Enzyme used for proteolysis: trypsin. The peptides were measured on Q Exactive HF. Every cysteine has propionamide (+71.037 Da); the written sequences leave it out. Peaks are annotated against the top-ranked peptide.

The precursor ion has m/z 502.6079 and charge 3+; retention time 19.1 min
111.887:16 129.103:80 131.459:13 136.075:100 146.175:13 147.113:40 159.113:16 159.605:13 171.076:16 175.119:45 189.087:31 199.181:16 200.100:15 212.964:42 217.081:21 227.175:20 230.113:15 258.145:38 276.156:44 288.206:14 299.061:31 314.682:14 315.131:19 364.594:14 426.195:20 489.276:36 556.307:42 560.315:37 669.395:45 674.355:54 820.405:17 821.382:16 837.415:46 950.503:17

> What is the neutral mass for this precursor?
That works out to 1504.802 Da: (m/z − 1.00728) × 3.

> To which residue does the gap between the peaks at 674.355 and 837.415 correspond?
Taking the difference yields 163.060, in agreement with tyrosine (Y), residue mass 163.063.

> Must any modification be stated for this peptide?
The answer is no.

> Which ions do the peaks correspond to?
{"imm. Y": 136.075, "y6": 674.355, "y7": 837.415, "b6": 669.395, "y1": 175.119, "b5": 556.307, "internal-EK": 258.145, "y5": 560.315, "y4": 489.276, "internal-IL": 227.175, "b4-NH3": 426.195, "internal-DAQ": 315.131, "y8": 950.503, "internal-IL-CO": 199.181}

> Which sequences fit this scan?
KDAQILYNAGEKR (almost certain)

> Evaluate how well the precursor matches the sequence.
A theoretical m/z of 502.6072 puts the error at +1.4 ppm.

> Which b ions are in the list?
b5 and b6.

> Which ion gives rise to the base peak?
m/z 136.075 is assigned as imm. Y, that is, the immonium ion of tyrosine.